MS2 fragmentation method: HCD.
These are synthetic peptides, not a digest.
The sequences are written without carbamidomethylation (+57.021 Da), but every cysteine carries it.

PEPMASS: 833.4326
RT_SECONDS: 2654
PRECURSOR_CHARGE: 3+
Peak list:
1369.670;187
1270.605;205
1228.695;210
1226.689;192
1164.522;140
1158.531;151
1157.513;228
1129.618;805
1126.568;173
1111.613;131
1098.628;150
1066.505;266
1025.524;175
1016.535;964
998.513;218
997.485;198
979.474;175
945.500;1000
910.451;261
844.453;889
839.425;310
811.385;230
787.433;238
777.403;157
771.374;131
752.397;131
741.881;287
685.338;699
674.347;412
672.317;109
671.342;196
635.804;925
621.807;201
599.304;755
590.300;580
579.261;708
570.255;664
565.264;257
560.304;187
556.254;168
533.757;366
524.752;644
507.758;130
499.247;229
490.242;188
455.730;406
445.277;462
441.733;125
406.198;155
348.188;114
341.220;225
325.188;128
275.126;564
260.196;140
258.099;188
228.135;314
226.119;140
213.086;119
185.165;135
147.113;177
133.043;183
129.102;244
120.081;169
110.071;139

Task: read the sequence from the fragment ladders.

Charge 3+ and m/z 833.4326 put the neutral mass of the precursor at 2497.276 Da.

y ladder from the C-terminus, baseline water + proton = 19.018:
y1 147.113: +128.095 = K
y2 260.196: +113.083 = L/I
y4 445.277: +185.081 = maybe A + N, or G + Q; order not shown
y5 560.304: +115.027 = D
y6 674.347: +114.043 = N
y7 787.433: +113.086 = L/I
y8 844.453: +57.020 = G
y9 945.500: +101.047 = T
y10 1016.535: +71.035 = A
y11 1129.618: +113.083 = L/I
y12 1228.695: +99.077 = V
How far from the last y ion to MH+? 1269.59 = residues left unassigned

b ladder, read from the N-terminal end, beginning with a proton (1.007):
b2 275.126: +274.119 = possibly H + H
b(n) 599.304: +324.178 = residues left unassigned
b(n) 811.385: +212.081 = maybe D + P; order not shown
b(n) 910.451: +99.066 = V
b(n) 997.485: +87.034 = S
b(n) 1157.513: +160.028 = C(+57.02)
b(n) 1270.605: +113.092 = L/I
b(n) 1369.670: +99.065 = V

Partial sequence: [gap 274.119][gap 324.178][gap 212.081]VSCLVLATGLND[gap 185.081]LK. Leu and Ile weigh the same, so both are written L.

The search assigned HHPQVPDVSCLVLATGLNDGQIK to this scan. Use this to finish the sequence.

HH accounts for the 274.119 gap (calc. 274.118).
PQV accounts for the 324.178 gap (calc. 324.180).
PD accounts for the 212.081 gap (calc. 212.080).
GQ accounts for the 185.081 gap (calc. 185.080).
Calculated mass 2497.275 Da; observed 2497.276 Da.

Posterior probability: 0.99
Fragment assignments:
110.07 immonium H
129.10 y_1-18
133.04 immonium C(cam)
147.11 y_1
213.09 internal-PD
226.12 internal-PQ
228.14 internal-QV
260.20 y_2
275.13 b_2
325.19 internal-PQV
406.20 b_7^2
445.28 y_4
455.73 b_8^2
490.24 b_9-18^2
499.25 b_9^2
560.30 y_5
570.26 b_10-18^2
579.26 b_10^2
599.30 b_5
635.80 b_11^2
674.35 y_6
685.34 b_12^2
741.88 b_13^2
777.40 b_14^2
787.43 y_7
811.39 b_7
844.45 y_8
910.45 b_8
945.50 y_9
979.47 b_9-18
997.49 b_9
1016.54 y_10
1111.61 y_11-18
1129.62 y_11
1157.51 b_10
1228.70 y_12
1270.61 b_11
1369.67 b_12